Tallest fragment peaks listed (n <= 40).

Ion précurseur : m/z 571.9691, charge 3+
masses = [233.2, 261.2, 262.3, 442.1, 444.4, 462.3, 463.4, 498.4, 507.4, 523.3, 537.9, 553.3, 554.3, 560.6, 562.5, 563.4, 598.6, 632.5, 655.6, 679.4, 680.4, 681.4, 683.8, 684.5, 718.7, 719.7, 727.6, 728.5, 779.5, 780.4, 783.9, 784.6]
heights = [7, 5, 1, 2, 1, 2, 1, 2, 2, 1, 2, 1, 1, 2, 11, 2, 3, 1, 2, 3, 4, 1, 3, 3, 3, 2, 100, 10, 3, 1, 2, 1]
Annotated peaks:
233.2,a2
261.2,b2
598.6,y12²⁺
655.6,y13²⁺
727.6,y15²⁺
783.9,y16²⁺
Plausible peptides:
1. FISGNGGAQHIVSDALK 99%
Theoretical neutral mass: 1712.8846 Da
Mass error: +0.5 ppm
Share of listed intensity explained: 64%
Cleavages seen: 4 of 16
Residues the ladder does not order: S3-G4, G6-K17

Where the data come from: The study covers Bathymodiolus thermophilus and Bathymodiolus azoricus. Sample conditions: material: gill tissue. Proteolysis was carried out with trypsin. Expect fragment mass errors of up to 0.5 m/z.